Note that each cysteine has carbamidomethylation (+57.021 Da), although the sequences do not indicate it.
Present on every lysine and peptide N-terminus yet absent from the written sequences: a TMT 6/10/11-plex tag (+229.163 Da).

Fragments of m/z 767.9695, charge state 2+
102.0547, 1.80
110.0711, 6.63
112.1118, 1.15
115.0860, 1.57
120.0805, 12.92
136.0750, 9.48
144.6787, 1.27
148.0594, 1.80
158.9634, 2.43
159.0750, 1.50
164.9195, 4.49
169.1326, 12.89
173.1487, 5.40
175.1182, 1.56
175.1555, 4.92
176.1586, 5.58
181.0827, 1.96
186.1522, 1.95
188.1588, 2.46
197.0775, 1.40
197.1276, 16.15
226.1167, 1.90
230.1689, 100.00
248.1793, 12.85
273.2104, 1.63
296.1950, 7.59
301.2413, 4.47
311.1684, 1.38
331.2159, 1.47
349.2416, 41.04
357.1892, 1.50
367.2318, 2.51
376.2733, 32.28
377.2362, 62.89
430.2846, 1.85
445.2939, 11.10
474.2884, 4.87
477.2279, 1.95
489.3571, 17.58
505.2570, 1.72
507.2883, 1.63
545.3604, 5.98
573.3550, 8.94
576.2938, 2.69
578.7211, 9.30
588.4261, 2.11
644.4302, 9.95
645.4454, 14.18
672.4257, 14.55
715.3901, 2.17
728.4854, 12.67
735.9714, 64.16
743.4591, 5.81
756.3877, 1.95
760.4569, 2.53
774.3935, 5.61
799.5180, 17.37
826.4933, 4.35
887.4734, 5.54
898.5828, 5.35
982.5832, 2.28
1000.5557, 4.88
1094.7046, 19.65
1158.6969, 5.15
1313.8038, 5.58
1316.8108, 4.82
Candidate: FPVVAM[Oxidation]GVLK 0.99
Elemental formula: C67[13C]8H125N13[15N]2O16S
Precursor error: -7.4 ppm
Backbone bonds with an ion: 9 of 9
Precursor neutral mass: 1533.924 Da
Order not shown by the fragments: none
Annotated peaks: 120.0805 [Imm-F], 230.1689 [tag ion], 296.1950 [int. PVV], 349.2416 [a1], 367.2318 [int. PVVA], 376.2733 [y1], 377.2362 [b1], 474.2884 [b2], 489.3571 [y2], 545.3604 [a3], 573.3550 [b3], 588.4261 [y3], 644.4302 [a4], 645.4454 [y4], 672.4257 [b4], 728.4854 [y5-CH4SO], 735.9714 [p-CH4SO^2+], 743.4591 [b5], 799.5180 [y6-CH4SO], 826.4933 [b6-CH4SO], 898.5828 [y7-CH4SO], 982.5832 [b8-CH4SO], 1094.7046 [y9-CH4SO], 1158.6969 [y9]

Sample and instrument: The biological material was derived from Mus musculus. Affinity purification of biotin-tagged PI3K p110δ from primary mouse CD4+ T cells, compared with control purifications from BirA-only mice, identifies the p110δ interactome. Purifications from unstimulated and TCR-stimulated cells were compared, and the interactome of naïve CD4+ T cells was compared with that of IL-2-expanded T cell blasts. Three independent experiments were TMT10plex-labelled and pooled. The sample: material: CD4+ T cell blasts; extract: streptavidin affinity purification; mixed: p110δ-AviTag vs control pull-down, unstimulated vs TCR-stimulated. Digestion was done with trypsin. The instrument was Q Exactive Plus, and the fragmentation method was HCD.